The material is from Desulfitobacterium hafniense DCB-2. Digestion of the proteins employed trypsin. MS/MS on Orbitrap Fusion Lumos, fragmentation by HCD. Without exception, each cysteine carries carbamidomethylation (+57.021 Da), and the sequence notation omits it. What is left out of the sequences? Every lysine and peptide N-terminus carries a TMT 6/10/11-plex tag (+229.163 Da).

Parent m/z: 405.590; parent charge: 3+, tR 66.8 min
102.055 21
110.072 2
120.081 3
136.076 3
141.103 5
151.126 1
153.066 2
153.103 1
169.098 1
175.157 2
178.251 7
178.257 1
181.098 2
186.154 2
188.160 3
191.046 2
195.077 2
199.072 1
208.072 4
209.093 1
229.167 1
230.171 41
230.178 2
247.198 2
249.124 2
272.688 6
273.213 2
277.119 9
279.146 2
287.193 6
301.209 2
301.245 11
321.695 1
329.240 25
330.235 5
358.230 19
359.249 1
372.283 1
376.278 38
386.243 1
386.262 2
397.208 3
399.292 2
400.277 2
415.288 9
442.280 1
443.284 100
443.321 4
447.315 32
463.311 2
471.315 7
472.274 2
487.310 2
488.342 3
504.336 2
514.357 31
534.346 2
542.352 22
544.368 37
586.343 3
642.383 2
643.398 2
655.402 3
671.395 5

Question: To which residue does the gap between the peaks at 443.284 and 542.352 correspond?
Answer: The two peaks differ by 99.068; this matches valine (V), residue mass 99.068.

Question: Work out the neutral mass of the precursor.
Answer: It comes to 1213.748 Da, via (m/z − 1.00728) × 3.

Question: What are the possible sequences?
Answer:
1. VNVEPAK - probable, 95%

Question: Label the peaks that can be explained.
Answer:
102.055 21 immonium E
110.072 2 n/a
120.081 3 n/a
136.076 3 n/a
141.103 5 internal PA-CO
151.126 1 n/a
153.066 2 n/a
153.103 1 n/a
169.098 1 internal PA
175.157 2 n/a
178.251 7 n/a
178.257 1 n/a
181.098 2 n/a
186.154 2 n/a
188.160 3 n/a
191.046 2 n/a
195.077 2 n/a
199.072 1 n/a
208.072 4 n/a
209.093 1 n/a
229.167 1 n/a
230.171 41 tag ion
230.178 2 n/a
247.198 2 n/a
249.124 2 n/a
272.688 6 y3^2+
273.213 2 n/a
277.119 9 n/a
279.146 2 n/a
287.193 6 n/a
301.209 2 n/a
301.245 11 a1
321.695 1 n/a
329.240 25 b1
330.235 5 n/a
358.230 19 n/a
359.249 1 y1-NH3
372.283 1 n/a
376.278 38 y1
386.243 1 n/a
386.262 2 n/a
397.208 3 internal VEPA
399.292 2 n/a
400.277 2 n/a
415.288 9 a2
442.280 1 n/a
443.284 100 b2
443.321 4 n/a
447.315 32 y2
463.311 2 n/a
471.315 7 n/a
472.274 2 n/a
487.310 2 n/a
488.342 3 n/a
504.336 2 n/a
514.357 31 a3
534.346 2 n/a
542.352 22 b3
544.368 37 y3
586.343 3 n/a
642.383 2 n/a
643.398 2 a4
655.402 3 y4-H2O
671.395 5 b4

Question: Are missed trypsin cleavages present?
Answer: Count: 0.

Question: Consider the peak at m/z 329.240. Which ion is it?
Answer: That's b1 at m/z 329.240, in other words the first residue (V), charge 1+.

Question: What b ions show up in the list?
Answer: b1, b2, b3 and b4.